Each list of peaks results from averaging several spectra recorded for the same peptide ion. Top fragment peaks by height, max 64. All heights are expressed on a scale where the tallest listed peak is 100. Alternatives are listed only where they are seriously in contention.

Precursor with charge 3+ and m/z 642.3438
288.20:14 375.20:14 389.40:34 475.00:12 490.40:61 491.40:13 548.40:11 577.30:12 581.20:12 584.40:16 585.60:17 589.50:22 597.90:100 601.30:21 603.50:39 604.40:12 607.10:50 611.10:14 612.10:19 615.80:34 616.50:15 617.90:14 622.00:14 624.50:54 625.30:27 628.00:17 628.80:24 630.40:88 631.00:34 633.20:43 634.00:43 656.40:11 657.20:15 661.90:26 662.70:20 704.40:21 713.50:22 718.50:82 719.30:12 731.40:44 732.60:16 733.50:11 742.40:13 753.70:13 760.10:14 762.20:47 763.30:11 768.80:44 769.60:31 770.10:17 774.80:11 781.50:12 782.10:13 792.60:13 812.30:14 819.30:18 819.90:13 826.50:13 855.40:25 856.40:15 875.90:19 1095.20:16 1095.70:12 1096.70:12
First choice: LLHYEFYEVQLTTLR
P(correct): 99%
Competing matches: none close
PTMs: none
Formula: C91H137N21O25
Protein's organism: Schizosaccharomyces pombe
Residues the ladder does not order: L1-H3, Y4-E5, F6-E8
Ions assigned:
597.90: b9++
718.50: b11++
490.40: y4
768.80: b12++
731.40: y6
603.50: y5
389.40: y3
661.90: b10++
713.50: y6-H2O
875.90: b14++
732.60: y6 M+1
288.20: y2
760.10: b12-H2O++
491.40: y4 M+1
819.90: b13++
475.00: b7-H2O++
604.40: y5 M+1
1095.70: b8
781.50: y12++
548.40: b8++
656.40: b5

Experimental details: The origin of the sample is Schizosaccharomyces pombe. Ion dissociation was performed by CID. MS2 resolution: low (0.5 m/z tolerance).